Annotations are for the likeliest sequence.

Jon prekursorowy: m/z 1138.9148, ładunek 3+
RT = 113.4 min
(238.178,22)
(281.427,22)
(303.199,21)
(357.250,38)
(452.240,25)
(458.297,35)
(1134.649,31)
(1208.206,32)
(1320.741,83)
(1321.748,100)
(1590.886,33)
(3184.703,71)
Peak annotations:
y3 357.250
y4 458.297
y10 1134.649
y12 1320.741
y15 1590.886
y12 isotope 1321.748
Call: EDAGNYSFTIPALGLSTSGNVSVYSVDVITPLK - 0.60
Measured neutral mass: 3413.723 Da

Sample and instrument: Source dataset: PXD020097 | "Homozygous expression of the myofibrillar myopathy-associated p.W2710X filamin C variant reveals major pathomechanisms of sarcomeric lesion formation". Source species: Mus musculus. Digestion of the proteins employed trypsin. MS used: Q Exactive.